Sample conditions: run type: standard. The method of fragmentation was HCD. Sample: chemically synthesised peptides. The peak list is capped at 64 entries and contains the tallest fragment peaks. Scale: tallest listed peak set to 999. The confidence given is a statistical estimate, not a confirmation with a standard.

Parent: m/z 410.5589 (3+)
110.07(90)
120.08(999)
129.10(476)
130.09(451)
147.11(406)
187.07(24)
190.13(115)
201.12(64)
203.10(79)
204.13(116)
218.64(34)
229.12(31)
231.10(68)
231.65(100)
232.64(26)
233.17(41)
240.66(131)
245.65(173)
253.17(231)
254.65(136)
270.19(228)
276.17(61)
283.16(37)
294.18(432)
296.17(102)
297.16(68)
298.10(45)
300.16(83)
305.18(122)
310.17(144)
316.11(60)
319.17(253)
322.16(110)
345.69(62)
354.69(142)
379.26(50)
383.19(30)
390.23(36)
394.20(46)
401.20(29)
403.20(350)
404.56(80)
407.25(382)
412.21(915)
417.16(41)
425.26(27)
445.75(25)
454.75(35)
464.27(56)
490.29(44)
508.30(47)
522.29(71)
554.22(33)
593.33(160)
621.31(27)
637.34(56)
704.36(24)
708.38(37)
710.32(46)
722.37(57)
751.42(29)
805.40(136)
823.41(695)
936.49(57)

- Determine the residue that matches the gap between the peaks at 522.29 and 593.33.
  Gap of 71.04 observed, consistent with residue mass 71.04 for alanine (A).

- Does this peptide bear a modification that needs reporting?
  None to report.

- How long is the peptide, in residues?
  Number of residues: 10.

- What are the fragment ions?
  147.11 -> y1 | 294.18 -> y2 | 522.29 -> y4 | 593.33 -> y5 | 722.37 -> y6 | 270.19 -> b2 | 407.25 -> b3 | 204.13 -> b3²⁺ | 508.30 -> b4 | 254.65 -> b4²⁺ | 637.34 -> b5 | 319.17 -> b5²⁺ | 708.38 -> b6 | 354.69 -> b6²⁺ | 823.41 -> b7 | 412.21 -> b7²⁺ | 936.49 -> b8 | 129.10 -> y1-H2O | 130.09 -> y1-NH3 | 276.17 -> y2-H2O | 390.23 -> y3-NH3 | 704.36 -> y6-H2O | 253.17 -> b2-NH3 | 490.29 -> b4-H2O | 245.65 -> b4-H2O²⁺ | 310.17 -> b5-H2O²⁺ | 345.69 -> b6-H2O²⁺ | 805.40 -> b7-H2O | 403.20 -> b7-H2O²⁺ | 379.26 -> a3 | 404.56 -> p-H2O³⁺ | 187.07 -> int AD | 201.12 -> int DI-CO | 203.10 -> int TE-CO | 229.12 -> int DI | 231.10 -> int TE | 298.10 -> int EAD-H2O | 300.16 -> int ADI | 316.11 -> int EAD | 417.16 -> int TEAD | 110.07 -> imm(H) | 120.08 -> imm(F)

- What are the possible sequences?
    IRHTEADIFK (secure, 99%)

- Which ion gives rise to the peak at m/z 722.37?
  m/z: 722.37 | Ion: y6 | Description: the last 6 residues (EADIFK), charge 1+

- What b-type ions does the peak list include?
  b2, b3, b4, b5, b6, b7 and b8.